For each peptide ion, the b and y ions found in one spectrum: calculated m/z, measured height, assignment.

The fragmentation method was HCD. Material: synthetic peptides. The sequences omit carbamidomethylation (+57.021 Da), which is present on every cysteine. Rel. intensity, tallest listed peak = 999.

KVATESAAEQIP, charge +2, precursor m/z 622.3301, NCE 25
116.071: 956 y1 | 228.171: 14 b2 | 229.155: 159 y2 | 299.208: 35 b3 | 344.187: 11 b7^2
357.213: 9 y3 | 379.706: 68 b8^2 | 400.255: 29 b4 | 444.227: 289 b9^2 | 486.256: 7 y4
508.256: 632 b10^2 | 529.298: 65 b5 | 564.798: 255 b11^2 | 687.367: 83 b7 | 758.404: 152 b8
887.447: 143 b9 | 1015.505: 999 b10 | 1016.490: 351 y10 | 1128.589: 822 b11

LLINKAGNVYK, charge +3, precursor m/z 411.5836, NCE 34
147.113: 521 y1 | 227.175: 525 b2 | 310.176: 607 y2 | 326.177: 18 y6^2 | 390.224: 261 y7^2
409.245: 104 y3 | 447.246: 619 y8^2 | 503.788: 300 y9^2 | 523.287: 147 y4 | 560.330: 161 y10^2
580.309: 484 y5 | 651.346: 999 y6 | 779.441: 482 y7 | 893.484: 438 y8 | 1006.568: 13 y9

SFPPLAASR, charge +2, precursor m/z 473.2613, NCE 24
175.119: 1 y1 | 235.108: 41 b2 | 307.685: 34 y6^2 | 332.160: 9 b3 | 333.188: 3 y3
356.211: 999 y7^2 | 404.225: 7 y4 | 429.745: 3 y8^2 | 517.309: 8 y5 | 614.362: 91 y6
711.415: 161 y7

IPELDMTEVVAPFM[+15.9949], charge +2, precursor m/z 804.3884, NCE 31
166.053: 229 y1 | 211.144: 10 b2 | 313.122: 208 y2 | 340.187: 47 b3 | 410.174: 999 y3
453.271: 12 b4 | 481.212: 239 y4 | 568.298: 32 b5 | 580.280: 9 y5 | 699.338: 22 b6
800.386: 19 b7 | 929.428: 102 b8 | 1028.497: 115 b9 | 1127.565: 61 b10 | 1198.602: 45 b11

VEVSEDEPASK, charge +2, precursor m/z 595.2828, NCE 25
147.113: 15 y1 | 229.118: 999 b2 | 234.145: 22 y2 | 305.182: 7 y3 | 328.187: 176 b3
388.177: 4 y7^2 | 402.235: 129 y4 | 415.219: 37 b4 | 431.693: 25 y8^2 | 481.227: 171 y9^2
531.277: 52 y5 | 544.261: 15 b5 | 545.749: 33 y10^2 | 646.304: 121 y6 | 659.288: 12 b6
775.347: 127 y7 | 788.331: 16 b7 | 862.379: 571 y8 | 885.384: 1 b8 | 956.421: 5 b9
961.447: 654 y9 | 1043.453: 4 b10 | 1090.490: 59 y10

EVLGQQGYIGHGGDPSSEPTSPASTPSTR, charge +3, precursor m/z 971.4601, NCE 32
175.119: 53 y1 | 182.103: 5 y3^2 | 229.118: 456 b2 | 276.167: 16 y2 | 342.202: 67 b3
363.199: 17 y3 | 399.224: 31 b4 | 408.714: 169 y8^2 | 452.230: 68 y9^2 | 460.251: 328 y4
527.282: 44 b5 | 551.280: 240 y11^2 | 561.299: 109 y5 | 615.802: 8 y12^2 | 620.309: 11 b12^2
648.331: 215 y6 | 655.341: 30 b6 | 706.334: 9 b14^2 | 712.362: 17 b7 | 719.368: 133 y7
751.360: 63 y15^2 | 816.421: 975 y8 | 841.892: 7 b17^2 | 875.426: 30 b8 | 903.453: 352 y9
906.413: 7 b18^2 | 934.424: 65 y19^2 | 954.940: 9 b19^2 | 962.935: 96 y20^2 | 988.510: 13 b9
1004.501: 190 y10 | 1019.477: 48 y21^2 | 1101.553: 999 y11 | 1129.520: 104 y23^2 | 1176.541: 17 b24^2
1182.590: 22 b11 | 1193.549: 38 y24^2 | 1230.596: 62 y12 | 1239.612: 9 b12 | 1257.578: 14 y25^2
1286.089: 102 y26^2 | 1296.633: 10 b13 | 1317.628: 75 y13 | 1342.631: 54 y27^2 | 1404.660: 23 y14
1411.660: 94 b14 | 1501.713: 247 y15 | 1595.745: 8 b16 | 1616.740: 11 y16 | 1673.761: 14 y17
1682.777: 8 b17 | 1730.783: 54 y18 | 1811.819: 34 b18 | 1924.863: 19 y20

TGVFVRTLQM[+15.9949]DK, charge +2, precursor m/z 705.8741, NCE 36
147.113: 767 y1 | 159.076: 702 b2 | 258.145: 945 b3 | 262.140: 763 y2 | 405.213: 217 b4
409.175: 355 y3 | 501.790: 36 b9^2 | 504.282: 48 b5 | 537.234: 56 y4 | 577.305: 216 y9^2
626.840: 59 y10^2 | 650.318: 56 y5 | 655.350: 112 y11^2 | 660.383: 248 b6 | 751.365: 58 y6
761.430: 266 b7 | 874.515: 654 b8 | 907.467: 213 y7 | 1002.573: 999 b9 | 1006.535: 157 y8
1153.603: 211 y9 | 1264.635: 142 b11

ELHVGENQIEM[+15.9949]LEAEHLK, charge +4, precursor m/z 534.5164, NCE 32
147.113: 318 y1 | 240.134: 39 b4^2 | 243.134: 410 b2 | 260.197: 237 y2 | 299.171: 82 y5^2
363.693: 45 y6^2 | 380.193: 328 b3 | 397.256: 248 y3 | 420.235: 123 y7^2 | 454.217: 84 b8^2
479.261: 188 b4 | 493.752: 321 y8^2 | 510.759: 40 b9^2 | 526.298: 356 y4 | 536.283: 152 b5
558.274: 419 y9^2 | 597.336: 999 y5 | 614.816: 367 y10^2 | 665.325: 367 b6 | 726.378: 760 y6
735.867: 58 y12^2 | 779.368: 279 b7 | 839.462: 642 y7 | 907.427: 370 b8 | 986.498: 177 y8
1003.504: 45 y17^2

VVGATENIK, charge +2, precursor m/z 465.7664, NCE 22
147.113: 14 y1 | 199.144: 426 b2 | 256.166: 32 b3 | 327.203: 22 b4 | 374.240: 8 y3
416.232: 80 y8^2 | 503.282: 10 y4 | 604.330: 68 y5 | 675.367: 26 y6 | 732.389: 999 y7
831.457: 78 y8

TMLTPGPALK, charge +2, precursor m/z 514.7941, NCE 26
147.113: 46 y1 | 233.095: 613 b2 | 260.197: 13 y2 | 291.684: 59 y6^2 | 342.208: 7 y7^2
346.180: 203 b3 | 428.287: 30 y4 | 447.227: 151 b4 | 464.270: 10 y9^2 | 485.308: 52 y5
582.361: 999 y6 | 683.409: 523 y7 | 796.493: 932 y8 | 927.533: 20 y9

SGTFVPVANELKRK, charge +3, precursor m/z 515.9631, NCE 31
145.061: 25 b2 | 147.113: 12 y1 | 246.108: 55 b3 | 272.700: 5 y4^2 | 303.214: 9 y2
337.221: 2 y5^2 | 393.177: 24 b4 | 394.243: 7 y6^2 | 429.761: 36 y7^2 | 431.309: 9 y3
479.296: 28 y8^2 | 492.245: 15 b5 | 527.822: 999 y9^2 | 544.393: 15 y4 | 577.356: 225 y10^2
650.890: 97 y11^2 | 673.436: 8 y5 | 700.388: 2 b13^2 | 701.414: 26 y12^2 | 729.925: 12 y13^2
787.478: 19 y6 | 858.516: 46 y7 | 957.584: 11 y8 | 1054.637: 40 y9